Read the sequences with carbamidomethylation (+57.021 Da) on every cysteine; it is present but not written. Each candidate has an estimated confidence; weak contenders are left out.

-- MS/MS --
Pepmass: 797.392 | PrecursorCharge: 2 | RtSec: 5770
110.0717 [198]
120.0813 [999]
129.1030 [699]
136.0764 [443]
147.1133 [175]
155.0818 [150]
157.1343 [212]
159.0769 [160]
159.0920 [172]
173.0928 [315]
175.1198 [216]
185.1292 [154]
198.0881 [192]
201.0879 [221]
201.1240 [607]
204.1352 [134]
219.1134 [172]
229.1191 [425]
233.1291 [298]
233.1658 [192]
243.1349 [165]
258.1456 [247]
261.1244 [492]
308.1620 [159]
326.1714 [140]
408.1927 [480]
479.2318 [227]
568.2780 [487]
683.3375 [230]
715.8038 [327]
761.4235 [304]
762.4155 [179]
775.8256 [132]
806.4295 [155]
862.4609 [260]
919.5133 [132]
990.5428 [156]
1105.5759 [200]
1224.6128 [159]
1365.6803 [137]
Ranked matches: {"DIMEDAIEDKLSSK": 0.90}
Mods: none; Formula: C66H112N16O27S; Calculated monoisotopic mass: 1592.7604 Da; Bond coverage: 6 of 13; Source protein: Syntaxin binding protein 1 (NEMVEDRAFT_v1g98056, A7RYS1); Location: 456-469; Organism: Nematostella vectensis; Observed mass: 1592.769 Da; Residues the ladder does not order: D1-I2, M3-E4, E8-S13
Assigned peaks: 129.1030 [y1-H2O+]; 201.1240 [a2+]; 229.1191 [b2+]; 683.3375 [y12++]; 1105.5759 [y10+]; 147.1133 [y1+]; 990.5428 [y9+]; 806.4295 [y7+]; 919.5133 [y8+]

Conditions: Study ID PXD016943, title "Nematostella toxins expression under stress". The sample originates from Nematostella vectensis. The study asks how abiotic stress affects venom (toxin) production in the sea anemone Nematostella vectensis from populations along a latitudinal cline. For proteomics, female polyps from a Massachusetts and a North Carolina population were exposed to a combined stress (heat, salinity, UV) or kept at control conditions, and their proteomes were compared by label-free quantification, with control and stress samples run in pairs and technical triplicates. Experimental condition: material: whole polyps (3 females pooled); strain: North Carolina population; treatment: control (20 °C, normal conditions). Cleaved with trypsin. MS2 spectra: HCD, acquired on Q Exactive.